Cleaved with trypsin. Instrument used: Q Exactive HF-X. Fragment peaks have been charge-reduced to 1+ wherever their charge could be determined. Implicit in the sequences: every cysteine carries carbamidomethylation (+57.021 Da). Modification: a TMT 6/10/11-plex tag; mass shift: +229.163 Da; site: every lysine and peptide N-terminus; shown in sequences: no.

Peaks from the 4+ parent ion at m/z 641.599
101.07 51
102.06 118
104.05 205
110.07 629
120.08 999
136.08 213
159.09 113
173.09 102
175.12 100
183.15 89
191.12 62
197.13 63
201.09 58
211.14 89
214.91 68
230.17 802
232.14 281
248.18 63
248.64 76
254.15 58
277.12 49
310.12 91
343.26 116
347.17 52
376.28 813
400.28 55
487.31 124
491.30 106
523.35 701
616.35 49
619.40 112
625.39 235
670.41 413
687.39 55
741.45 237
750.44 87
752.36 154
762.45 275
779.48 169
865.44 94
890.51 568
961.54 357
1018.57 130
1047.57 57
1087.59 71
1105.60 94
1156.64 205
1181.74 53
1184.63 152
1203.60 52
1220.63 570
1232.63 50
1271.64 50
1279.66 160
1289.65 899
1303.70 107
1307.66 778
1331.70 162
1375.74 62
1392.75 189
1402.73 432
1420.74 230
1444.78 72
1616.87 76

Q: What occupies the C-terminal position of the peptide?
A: Lysine [K].

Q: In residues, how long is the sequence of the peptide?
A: 20 residues.

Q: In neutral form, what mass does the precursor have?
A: The expression (m/z − 1.00728) × 4 evaluates to 2562.367 Da.

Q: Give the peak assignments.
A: imm Q at 101.07 | imm M at 104.05 | imm H at 110.07 | imm F at 120.08 | cleaved tag at 230.17 | b_1 at 343.26 | y_1 at 376.28 | b_2 at 400.28 | y_2 at 523.35 | b_4 at 625.39 | y_3 at 670.41 | y_4 at 741.45 | b_5 at 762.45 | b_6 at 890.51 | b_7 at 961.54 | b_8 at 1018.57 | b_9-H2O at 1087.59 | b_9 at 1105.60 | b_10-NH3 at 1203.60 | b_10 at 1220.63 | a_11 at 1279.66 | b_11-H2O at 1289.65 | b_11 at 1307.66 | a_12 at 1392.75 | b_12-H2O at 1402.73 | b_12 at 1420.74 | b_14-H2O at 1616.87

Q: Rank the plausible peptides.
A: IGPQHQAGSDSLLTGMAFFK (confidence 99%)

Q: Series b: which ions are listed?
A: b1, b2, b4, b5, b6, b7, b8, b9, b10, b11 and b12.